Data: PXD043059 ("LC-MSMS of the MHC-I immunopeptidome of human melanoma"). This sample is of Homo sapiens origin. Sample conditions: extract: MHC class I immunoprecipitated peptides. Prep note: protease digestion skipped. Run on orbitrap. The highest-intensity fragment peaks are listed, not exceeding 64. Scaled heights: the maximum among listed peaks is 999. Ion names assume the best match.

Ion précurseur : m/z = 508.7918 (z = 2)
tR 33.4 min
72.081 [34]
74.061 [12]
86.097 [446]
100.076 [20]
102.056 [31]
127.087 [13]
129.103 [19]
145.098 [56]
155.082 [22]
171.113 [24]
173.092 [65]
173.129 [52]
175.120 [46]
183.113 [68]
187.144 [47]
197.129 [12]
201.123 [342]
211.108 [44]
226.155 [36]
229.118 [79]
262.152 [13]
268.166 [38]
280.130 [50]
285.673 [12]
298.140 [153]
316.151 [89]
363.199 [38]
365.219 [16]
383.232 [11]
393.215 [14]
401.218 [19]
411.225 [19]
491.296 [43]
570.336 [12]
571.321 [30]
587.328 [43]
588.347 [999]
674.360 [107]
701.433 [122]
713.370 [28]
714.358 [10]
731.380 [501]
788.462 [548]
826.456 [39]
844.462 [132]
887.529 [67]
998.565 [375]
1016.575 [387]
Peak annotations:
m/z 175.120: y1 +R
m/z 262.152: y2 +S
m/z 363.199: y3 +T
m/z 491.296: y4 +K
m/z 588.347: y5 +P
m/z 701.433: y6 +L
m/z 788.462: y7 +S
m/z 887.529: y8 +V
m/z 229.118: b2 +EV
m/z 316.151: b3 +S
m/z 570.336: y5-H2O
m/z 571.321: y5-NH3
m/z 285.673: y5-H2O^2
m/z 211.108: b2-H2O
m/z 298.140: b3-H2O
m/z 411.225: b4-H2O
m/z 102.056: a1
m/z 201.123: a2
m/z 1016.575: precursor
m/z 226.155: internal PK
m/z 72.081: imm V
m/z 74.061: imm T
m/z 86.097: imm L/I
Top candidate: EVSLPKTSR 99%
Modified residues: none
Formula: C43H77N13O15
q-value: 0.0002